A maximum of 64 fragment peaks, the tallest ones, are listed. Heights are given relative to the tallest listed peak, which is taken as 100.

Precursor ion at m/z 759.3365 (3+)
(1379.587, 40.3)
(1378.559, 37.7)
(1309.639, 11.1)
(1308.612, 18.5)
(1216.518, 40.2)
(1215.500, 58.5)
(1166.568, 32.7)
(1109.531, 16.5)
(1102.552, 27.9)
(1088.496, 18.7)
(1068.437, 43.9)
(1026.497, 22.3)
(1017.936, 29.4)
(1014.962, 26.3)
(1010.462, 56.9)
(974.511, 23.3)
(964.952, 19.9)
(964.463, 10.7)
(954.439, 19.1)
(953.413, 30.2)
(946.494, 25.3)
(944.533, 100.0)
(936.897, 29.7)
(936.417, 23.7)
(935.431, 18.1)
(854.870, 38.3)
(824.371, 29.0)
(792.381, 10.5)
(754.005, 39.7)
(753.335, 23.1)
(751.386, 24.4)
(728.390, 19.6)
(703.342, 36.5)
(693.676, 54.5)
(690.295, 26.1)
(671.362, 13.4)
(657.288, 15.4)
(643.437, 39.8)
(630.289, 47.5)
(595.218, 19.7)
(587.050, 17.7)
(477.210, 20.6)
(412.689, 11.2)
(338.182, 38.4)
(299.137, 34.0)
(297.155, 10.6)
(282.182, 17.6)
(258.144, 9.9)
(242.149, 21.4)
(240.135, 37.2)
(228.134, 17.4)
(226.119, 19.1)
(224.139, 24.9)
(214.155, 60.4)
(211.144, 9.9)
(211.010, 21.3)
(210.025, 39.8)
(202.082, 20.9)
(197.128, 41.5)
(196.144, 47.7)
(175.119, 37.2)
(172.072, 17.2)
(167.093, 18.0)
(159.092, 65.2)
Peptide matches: {"QIYYSDKYFDEH[Carbamidomethyl]YEYR": 0.90}
Mods: carbamidomethylation on H12
Molecular formula: C106H138N24O33
Monoisotopic mass: 2274.9858 Da
Backbone bonds with an ion: 10 of 15
Protein: Cyclin-dependent kinases regulatory subunit 2 (CKS2, P33552)
Location: 5-20
Neutral mass: 2274.988 Da
Order taken from the database: Q1-I2, S5-K7, Y13-E14
Identified fragments: 214.155 (a2); 1215.500 (y8); 630.289 (y4); 1068.437 (y7); 338.182 (y2); 854.870 (y12^2); 1378.559 (y9); 175.119 (y1); 953.413 (y6); 1017.936 (y14^2); 824.371 (y5); 224.139 (b2-H2O); 753.335 (precursor-H2O^3); 242.149 (b2); 477.210 (y6^2); 412.689 (y5^2)

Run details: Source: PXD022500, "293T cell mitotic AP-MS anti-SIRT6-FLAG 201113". Species of origin: Homo sapiens. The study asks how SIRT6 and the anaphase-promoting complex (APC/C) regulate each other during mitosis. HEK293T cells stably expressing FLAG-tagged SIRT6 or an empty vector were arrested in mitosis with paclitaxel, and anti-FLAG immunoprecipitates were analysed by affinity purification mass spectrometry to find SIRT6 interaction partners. Conditions of this sample: strain: HEK293T; material: cells; treatment: paclitaxel (mitotic arrest); time: mitosis; medium: DMEM with 10% fetal bovine serum; extract: anti-FLAG immunoprecipitation, in-gel digest. Proteolysis: trypsin. The instrument in this experiment was Q Exactive HF; ions were fragmented by HCD.